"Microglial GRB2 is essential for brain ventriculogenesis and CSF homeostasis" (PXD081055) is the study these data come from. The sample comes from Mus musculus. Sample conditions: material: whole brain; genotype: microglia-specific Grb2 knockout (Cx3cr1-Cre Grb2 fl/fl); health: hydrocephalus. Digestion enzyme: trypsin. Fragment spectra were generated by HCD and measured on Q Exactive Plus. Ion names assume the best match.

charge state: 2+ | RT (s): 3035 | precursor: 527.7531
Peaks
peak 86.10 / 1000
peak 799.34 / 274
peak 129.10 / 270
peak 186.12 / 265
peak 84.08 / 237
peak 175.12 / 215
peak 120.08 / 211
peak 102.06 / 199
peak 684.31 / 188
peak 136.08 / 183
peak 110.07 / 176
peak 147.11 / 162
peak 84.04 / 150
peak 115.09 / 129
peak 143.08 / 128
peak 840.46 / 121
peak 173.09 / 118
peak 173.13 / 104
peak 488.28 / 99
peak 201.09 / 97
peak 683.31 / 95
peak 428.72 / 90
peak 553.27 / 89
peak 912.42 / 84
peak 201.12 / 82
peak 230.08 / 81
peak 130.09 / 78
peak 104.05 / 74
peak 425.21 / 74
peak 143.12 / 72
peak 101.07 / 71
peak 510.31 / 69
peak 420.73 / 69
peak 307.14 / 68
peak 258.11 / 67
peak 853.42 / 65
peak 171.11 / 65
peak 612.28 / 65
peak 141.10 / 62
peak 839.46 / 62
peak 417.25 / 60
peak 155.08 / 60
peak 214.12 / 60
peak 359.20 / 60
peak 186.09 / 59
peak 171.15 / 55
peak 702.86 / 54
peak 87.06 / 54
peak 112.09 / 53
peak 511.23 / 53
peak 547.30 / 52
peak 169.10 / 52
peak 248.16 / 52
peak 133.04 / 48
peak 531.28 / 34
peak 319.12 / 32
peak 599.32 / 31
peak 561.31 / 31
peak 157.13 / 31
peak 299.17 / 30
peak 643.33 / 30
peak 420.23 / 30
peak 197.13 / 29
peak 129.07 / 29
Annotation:
86.10	immonium L/I
799.34	y6
175.12	y1
684.31	y5
136.08	immonium Y
84.04	immonium Q-NH3
115.09	a2
143.08	b2
553.27	y4
912.42	y7
104.05	immonium M
425.21	y3
101.07	immonium Q
612.28	b6-H2O
112.09	immonium R-NH3
Leading candidate: AALDMQSYR, probability 0.99
Modified residues: none | Formula: C44H71N13O15S | Error: +0.3 ppm | Matched intensity: 40% | Backbone bonds with an ion: 6 of 8 | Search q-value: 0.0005 | Order taken from the database: S7-Y8